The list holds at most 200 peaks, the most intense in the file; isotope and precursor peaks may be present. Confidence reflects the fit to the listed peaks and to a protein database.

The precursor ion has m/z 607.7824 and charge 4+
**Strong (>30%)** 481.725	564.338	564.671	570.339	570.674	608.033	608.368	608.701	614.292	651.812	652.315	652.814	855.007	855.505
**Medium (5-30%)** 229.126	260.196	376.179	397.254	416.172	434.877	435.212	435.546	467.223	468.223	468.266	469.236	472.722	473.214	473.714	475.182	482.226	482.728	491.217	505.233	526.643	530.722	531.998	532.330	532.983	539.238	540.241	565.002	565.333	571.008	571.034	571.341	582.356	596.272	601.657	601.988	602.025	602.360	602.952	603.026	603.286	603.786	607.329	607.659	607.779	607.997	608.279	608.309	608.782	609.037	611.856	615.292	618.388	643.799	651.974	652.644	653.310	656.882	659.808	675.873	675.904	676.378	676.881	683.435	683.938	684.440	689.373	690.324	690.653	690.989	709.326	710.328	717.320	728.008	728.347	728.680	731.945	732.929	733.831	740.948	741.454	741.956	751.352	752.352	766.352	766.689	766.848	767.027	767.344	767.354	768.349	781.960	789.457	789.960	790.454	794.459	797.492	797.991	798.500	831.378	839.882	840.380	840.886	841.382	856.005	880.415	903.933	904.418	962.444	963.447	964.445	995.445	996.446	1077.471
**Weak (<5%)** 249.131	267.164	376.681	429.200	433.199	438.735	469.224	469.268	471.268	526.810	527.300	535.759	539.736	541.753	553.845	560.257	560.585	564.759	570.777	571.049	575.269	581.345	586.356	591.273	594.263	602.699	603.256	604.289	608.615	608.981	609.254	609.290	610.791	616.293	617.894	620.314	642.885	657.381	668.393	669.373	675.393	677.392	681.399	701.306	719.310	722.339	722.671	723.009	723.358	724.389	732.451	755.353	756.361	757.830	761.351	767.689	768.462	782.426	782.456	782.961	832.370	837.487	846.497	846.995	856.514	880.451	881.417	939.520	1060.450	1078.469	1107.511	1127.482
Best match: MDLDFKFNDPKDPNHFYER (99%)
Mass error: +2.1 ppm; Neutral mass: 2427.100 Da
Peak labels:
467.223,y3
614.292,y4
751.352,y5
376.179,y5²⁺
433.199,y6²⁺
962.444,y7
481.725,y7²⁺
1077.471,y8
539.238,y8²⁺
603.286,y9²⁺
651.812,y10²⁺
434.877,y10³⁺
709.326,y11²⁺
473.214,y11³⁺
766.352,y12²⁺
839.882,y13²⁺
560.257,y13³⁺
903.933,y14²⁺
602.952,y14³⁺
651.974,y15³⁺
690.324,y16³⁺
728.008,y17³⁺
475.182,b4
733.831,b12²⁺
472.722,y7-H2O²⁺
1060.450,y8-NH3
530.722,y8-NH3²⁺
757.830,y12-NH3²⁺
607.779,prec⁴⁺
376.681,y5²⁺+i
435.212,y10³⁺+i
435.546,y10³⁺+2i
468.223,y3+i
482.226,y7²⁺+i
482.728,y7²⁺+2i
539.736,y8²⁺+i
603.786,y9²⁺+i
604.289,y9²⁺+2i
615.292,y4+i
616.293,y4+2i
652.315,y10²⁺+i
652.814,y10²⁺+2i
653.310,y10²⁺+3i
690.653,y16³⁺+i
690.989,y16³⁺+2i
728.347,y17³⁺+i
728.680,y17³⁺+2i
752.352,y5+i
766.848,y12²⁺+i
767.344,y12²⁺+2i
767.354,y12²⁺+2i
840.380,y13²⁺+i
840.886,y13²⁺+2i
841.382,y13²⁺+3i
963.447,y7+i
964.445,y7+2i
1078.469,y8+i

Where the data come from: Organism(s): Flavobacterium sp. F52. Experimental condition: strain: DSM2064 (UW101); material: whole cells; medium: minimal A medium with glucose. Cleavage enzyme: trypsin. Acquisition was done on Orbitrap Fusion.